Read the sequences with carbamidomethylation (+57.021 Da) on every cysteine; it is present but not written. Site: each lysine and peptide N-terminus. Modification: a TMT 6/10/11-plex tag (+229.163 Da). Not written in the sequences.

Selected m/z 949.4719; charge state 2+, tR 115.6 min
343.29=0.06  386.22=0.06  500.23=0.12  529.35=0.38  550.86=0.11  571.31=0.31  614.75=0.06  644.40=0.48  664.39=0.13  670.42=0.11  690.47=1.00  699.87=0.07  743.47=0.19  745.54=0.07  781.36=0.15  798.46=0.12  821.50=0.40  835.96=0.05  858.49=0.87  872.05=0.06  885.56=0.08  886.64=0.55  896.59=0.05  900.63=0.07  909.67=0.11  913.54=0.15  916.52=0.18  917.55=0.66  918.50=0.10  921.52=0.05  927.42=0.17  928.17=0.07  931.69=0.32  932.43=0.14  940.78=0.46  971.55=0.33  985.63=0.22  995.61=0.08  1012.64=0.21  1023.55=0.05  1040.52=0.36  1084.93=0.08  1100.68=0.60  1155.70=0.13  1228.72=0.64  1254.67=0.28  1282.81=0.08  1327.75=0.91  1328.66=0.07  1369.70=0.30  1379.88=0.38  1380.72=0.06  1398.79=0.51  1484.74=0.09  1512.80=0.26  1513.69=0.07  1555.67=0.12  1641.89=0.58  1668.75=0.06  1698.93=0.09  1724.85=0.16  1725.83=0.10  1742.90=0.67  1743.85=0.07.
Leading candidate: LADDVDLEQVANETH
Confidence: 99%
PTMs: only the fixed ones | Chemical formula: C77[13C]4H129N20[15N]O31 | Monoisotopic mass: 1896.9268 Da | Precursor mass error: +1.3 ppm | Matched intensity: 63% | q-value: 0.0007 | Residues the ladder does not order: none
Assigned peaks:
m/z 343.29: b1
m/z 386.22: y3
m/z 500.23: y4
m/z 529.35: b3
m/z 571.31: y5
m/z 644.40: b4
m/z 670.42: y6
m/z 743.47: b5
m/z 781.36: y7-17
m/z 798.46: y7
m/z 858.49: b6
m/z 927.42: y8
m/z 940.78: p-18^2+
m/z 971.55: b7
m/z 1023.55: y9-17
m/z 1040.52: y9
m/z 1100.68: b8
m/z 1155.70: y10
m/z 1228.72: b9
m/z 1254.67: y11
m/z 1327.75: b10
m/z 1328.66: b10 isotope
m/z 1369.70: y12
m/z 1398.79: b11
m/z 1484.74: y13
m/z 1512.80: b12
m/z 1513.69: b12 isotope
m/z 1555.67: y14
m/z 1641.89: b13
m/z 1724.85: b14-18
m/z 1725.83: b14-18 isotope
m/z 1742.90: b14
m/z 1743.85: b14 isotope

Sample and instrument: Sample: Homo sapiens. Sample conditions: run type: fraction series; strain: Jurkat; material: cells; health: T-cell acute lymphoblastic leukemia cell line; time: 4 hours; tmt channels: vehicle (DMSO) x3, ALV1 1 µM, ALV2 1 µM; fraction: 14. Digestion protease: trypsin. For these measurements the instrument was Orbitrap Fusion Lumos and fragmentation was done by CID. Expect fragment mass errors of up to 0.5 m/z.